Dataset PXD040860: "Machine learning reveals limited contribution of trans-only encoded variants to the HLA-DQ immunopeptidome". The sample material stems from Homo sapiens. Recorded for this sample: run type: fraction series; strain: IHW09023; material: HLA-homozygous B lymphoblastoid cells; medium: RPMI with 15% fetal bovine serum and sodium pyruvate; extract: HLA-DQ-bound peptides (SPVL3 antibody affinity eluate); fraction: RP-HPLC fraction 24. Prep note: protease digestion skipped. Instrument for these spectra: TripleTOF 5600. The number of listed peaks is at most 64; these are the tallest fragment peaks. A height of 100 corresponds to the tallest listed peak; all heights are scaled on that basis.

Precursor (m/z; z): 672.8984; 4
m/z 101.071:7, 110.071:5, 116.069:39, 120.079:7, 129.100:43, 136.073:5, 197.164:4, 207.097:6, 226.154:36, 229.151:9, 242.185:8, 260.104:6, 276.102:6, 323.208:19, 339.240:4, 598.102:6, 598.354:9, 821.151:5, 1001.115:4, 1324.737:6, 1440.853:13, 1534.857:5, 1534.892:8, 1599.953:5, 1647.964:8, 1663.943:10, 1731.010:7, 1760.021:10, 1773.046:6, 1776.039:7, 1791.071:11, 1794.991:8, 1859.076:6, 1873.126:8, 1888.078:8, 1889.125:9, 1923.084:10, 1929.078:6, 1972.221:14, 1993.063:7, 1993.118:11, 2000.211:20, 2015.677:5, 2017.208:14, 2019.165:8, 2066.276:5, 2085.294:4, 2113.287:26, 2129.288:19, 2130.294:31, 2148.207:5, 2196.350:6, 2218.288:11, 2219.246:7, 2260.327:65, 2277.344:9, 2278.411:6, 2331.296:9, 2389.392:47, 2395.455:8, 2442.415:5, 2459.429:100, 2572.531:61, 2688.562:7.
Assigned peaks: 101.071 immonium Q, 116.069 y1, 229.151 y2, 242.185 b2, 339.240 b3, 1001.115 b18^2, 1773.046 b16-H2O, 1791.071 b16, 1888.078 b17, 2389.392 b21, 2442.415 b22-H2O, 2688.562 p
Interpretation: KLPKPPKPVSKMRMATPLLM[+15.9949]QALP, 0.65; else KLPKPPKPVSKM[+15.9949]RMATPLLMQALP, 0.10; else KLPKPPKPVSKMRM[+15.9949]ATPLLMQALP, 0.10
Localization is not certain.
Protein: HLA class II histocompatibility antigen gamma chain (CD74, P04233)
Taxon: Homo sapiens
Measured neutral mass: 2687.564 Da